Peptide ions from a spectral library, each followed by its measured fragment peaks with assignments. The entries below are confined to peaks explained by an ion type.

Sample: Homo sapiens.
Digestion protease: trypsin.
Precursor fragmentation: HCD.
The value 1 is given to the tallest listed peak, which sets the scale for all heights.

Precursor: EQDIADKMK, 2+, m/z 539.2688
102.056 0.192 = a1, 129.103 0.774 = y1-H2O,
130.087 0.159 = y1-NH3, 147.113 0.399 = y1,
240.100 0.503 = b2-H2O, 278.154 0.116 = y2,
355.125 0.499 = b3-H2O, 406.248 0.189 = y3,
530.263 1.000 = p-H2O²⁺, 592.315 0.772 = y5,
705.394 0.126 = y6, 820.416 0.488 = y7
Confidence in the match: 99%

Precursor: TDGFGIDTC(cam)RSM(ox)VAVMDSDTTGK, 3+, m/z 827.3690
120.082 0.362 = imm F, 129.103 0.272 = y1-H2O,
130.087 0.106 = y1-NH3, 147.113 0.229 = y1,
189.087 0.175 = a2, 204.135 0.233 = y2,
217.083 0.539 = b2, 256.095 0.107 = b3-H2O,
274.104 0.571 = b3, 305.183 0.129 = y3,
393.180 0.279 = a4, 406.230 0.163 = y4,
421.173 0.104 = b4, 460.183 0.167 = b5-H2O,
608.294 0.227 = y6, 723.319 0.214 = y7,
757.351 0.063 = y14²⁺, 837.370 0.064 = y15²⁺,
854.359 0.431 = y8, 887.896 0.298 = y16²⁺,
913.406 0.241 = y17-CH4SO²⁺, 936.400 0.107 = y9-NH3,
945.410 1.000 = y17²⁺, 953.435 0.244 = y9,
998.465 0.422 = y19-CH4SO²⁺, 1001.951 0.216 = y18²⁺,
1024.456 0.275 = y10, 1030.464 0.964 = y19²⁺,
1132.504 0.247 = y21²⁺, 1270.575 0.173 = y12
Confidence in the match: 99%

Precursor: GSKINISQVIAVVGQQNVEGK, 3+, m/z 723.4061
101.071 0.289 = imm Q, 102.055 0.225 = imm E,
129.102 1.000 = y1-H2O, 130.086 0.208 = y1-NH3,
147.113 0.425 = y1, 186.123 0.142 = y2-H2O,
204.134 0.373 = y2, 315.165 0.507 = y3-H2O,
333.177 0.287 = y3, 432.244 0.148 = y4,
464.267 0.152 = b9²⁺, 500.286 0.198 = b5,
546.287 0.263 = y5, 613.367 0.191 = b6,
674.345 0.160 = y6, 802.401 0.118 = y7,
828.454 0.367 = b8, 842.396 0.146 = y8-NH3,
859.422 0.917 = y8, 927.525 0.446 = b9,
958.492 0.495 = y9, 1057.565 0.144 = y10,
1128.600 0.231 = y11
Confidence in the match: 99%

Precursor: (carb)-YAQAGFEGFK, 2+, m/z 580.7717
84.045 0.198 = imm E-H2O, 84.081 0.150 = imm K-NH3,
101.071 0.274 = imm Q, 102.055 0.087 = imm E,
120.081 0.307 = imm F, 129.103 0.267 = y1-H2O,
130.087 0.115 = y1-NH3, 136.076 0.814 = imm Y,
147.113 0.296 = y1, 179.081 1.000 = a1,
200.103 0.139 = int. AQ, 207.076 0.816 = b1,
271.140 0.097 = int. AQA, 278.112 0.198 = b2,
351.203 0.170 = y3, 433.213 0.223 = y8-H2O²⁺,
480.245 0.110 = y4, 684.335 0.444 = y6,
755.371 0.564 = y7, 866.405 0.160 = y8-NH3,
883.433 0.239 = y8, 954.468 0.311 = y9
Confidence in the match: 99%

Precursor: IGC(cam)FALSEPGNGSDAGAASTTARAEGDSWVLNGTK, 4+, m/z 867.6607
120.081 0.077 = imm F, 129.102 0.069 = y1-H2O,
133.043 0.068 = imm C(cam), 147.113 0.164 = y1,
155.082 0.053 = int. PG, 159.092 0.069 = imm W,
269.124 0.143 = int. PGN, 305.182 0.156 = y3,
331.144 0.170 = b3, 365.128 0.123 = int. GC(cam)F,
419.224 0.139 = y4, 436.163 0.222 = int. GC(cam)FA,
521.256 0.128 = a5, 528.204 0.309 = int. PGNGSD,
532.310 0.175 = y5, 549.250 0.444 = b5,
631.378 0.058 = y6, 662.332 0.345 = b6,
731.354 0.063 = b7-H2O, 752.379 0.121 = y14²⁺,
802.898 0.177 = y15²⁺, 850.415 0.070 = a8,
853.432 0.258 = y16²⁺, 864.079 0.723 = y27³⁺,
878.406 0.265 = b8, 896.946 0.764 = y17²⁺,
932.465 0.914 = y18²⁺, 967.981 0.280 = y19²⁺,
987.479 0.141 = y20-H2O²⁺, 996.492 1.000 = y20²⁺,
1032.012 0.293 = y21²⁺, 1032.514 0.449 = y21²⁺ iso1,
1076.526 0.057 = y10, 1089.526 0.492 = y22²⁺,
1133.043 0.065 = y23²⁺, 1287.083 0.070 = y27-NH3²⁺
Confidence in the match: 99%